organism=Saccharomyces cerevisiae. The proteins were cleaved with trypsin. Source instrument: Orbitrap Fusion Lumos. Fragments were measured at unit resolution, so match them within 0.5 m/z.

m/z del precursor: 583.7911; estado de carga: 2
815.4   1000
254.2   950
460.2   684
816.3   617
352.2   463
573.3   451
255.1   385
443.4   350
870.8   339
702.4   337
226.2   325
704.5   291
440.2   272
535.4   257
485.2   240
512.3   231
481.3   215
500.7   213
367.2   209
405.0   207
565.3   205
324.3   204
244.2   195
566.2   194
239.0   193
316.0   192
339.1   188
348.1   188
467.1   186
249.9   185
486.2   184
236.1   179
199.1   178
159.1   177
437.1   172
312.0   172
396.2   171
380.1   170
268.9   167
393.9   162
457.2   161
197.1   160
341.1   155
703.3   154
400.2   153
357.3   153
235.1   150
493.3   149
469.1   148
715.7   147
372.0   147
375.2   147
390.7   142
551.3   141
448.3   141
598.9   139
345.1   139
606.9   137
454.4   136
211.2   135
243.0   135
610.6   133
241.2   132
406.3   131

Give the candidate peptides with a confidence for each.
S[+79.9663]ALLEIPGMR
ID confidence: 0.99

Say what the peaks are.
239.0	b2
254.2	b3-H3PO4
367.2	b4-H3PO4
437.1	a4
460.2	y4
573.3	y5
702.4	y6
703.3	y6 M+1
815.4	y7
816.3	y7 M+1

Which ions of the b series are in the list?
b2.

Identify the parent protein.
Autophagy-related protein 20 (ATG20, Q07528), residues 90 to 99.

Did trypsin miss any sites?
The peptide contains none.

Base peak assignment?
The ion observed at m/z 815.4 is y7. It represents the last 7 residues (LEIPGMR), charge 1+.